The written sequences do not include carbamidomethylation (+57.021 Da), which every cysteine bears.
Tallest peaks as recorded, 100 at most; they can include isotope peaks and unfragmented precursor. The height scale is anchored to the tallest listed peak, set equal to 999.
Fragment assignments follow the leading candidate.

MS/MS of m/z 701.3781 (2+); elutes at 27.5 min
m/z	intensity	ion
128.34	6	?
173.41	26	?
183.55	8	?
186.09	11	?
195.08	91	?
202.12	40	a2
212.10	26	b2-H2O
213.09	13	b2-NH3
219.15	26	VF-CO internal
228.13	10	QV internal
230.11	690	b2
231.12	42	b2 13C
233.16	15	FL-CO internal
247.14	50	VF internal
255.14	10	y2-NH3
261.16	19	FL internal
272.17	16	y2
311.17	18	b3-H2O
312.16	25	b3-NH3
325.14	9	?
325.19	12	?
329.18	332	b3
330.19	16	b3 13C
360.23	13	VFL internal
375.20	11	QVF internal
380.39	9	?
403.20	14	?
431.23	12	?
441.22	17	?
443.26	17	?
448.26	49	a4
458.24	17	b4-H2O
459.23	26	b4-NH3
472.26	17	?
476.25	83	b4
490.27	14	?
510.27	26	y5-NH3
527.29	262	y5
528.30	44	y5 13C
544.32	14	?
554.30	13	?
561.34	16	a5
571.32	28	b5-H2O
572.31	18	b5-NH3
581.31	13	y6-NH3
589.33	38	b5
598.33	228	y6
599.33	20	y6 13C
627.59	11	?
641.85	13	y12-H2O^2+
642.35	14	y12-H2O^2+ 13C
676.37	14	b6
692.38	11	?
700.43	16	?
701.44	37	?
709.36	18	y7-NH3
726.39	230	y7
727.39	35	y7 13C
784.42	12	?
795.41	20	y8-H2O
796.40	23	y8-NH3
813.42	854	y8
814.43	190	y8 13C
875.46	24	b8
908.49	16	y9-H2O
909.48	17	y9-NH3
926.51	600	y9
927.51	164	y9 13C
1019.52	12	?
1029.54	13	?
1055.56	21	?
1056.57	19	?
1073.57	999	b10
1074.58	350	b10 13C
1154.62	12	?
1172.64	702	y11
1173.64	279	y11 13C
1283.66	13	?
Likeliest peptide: TQVFLSQAPTGPR
Match probability: 0.99
PTMs: none
Calculated monoisotopic mass: 1400.7412 Da
Mass error: +0.3 ppm
Matched intensity: 94%
Backbone bonds with an ion: 9 of 12
Observed mass: 1400.742 Da
Order taken from the database: T1-Q2, P9-T10, P12-R13

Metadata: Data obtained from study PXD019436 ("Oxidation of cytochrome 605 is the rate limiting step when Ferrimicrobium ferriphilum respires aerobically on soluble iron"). The sample was prepared from Ferrimicrobium acidiphilum DSM 19497. The sample: strain: DSM 19497; material: cells. The peptides come from proteins digested with trypsin. The instrument in this experiment was Orbitrap Fusion; ions were fragmented by HCD.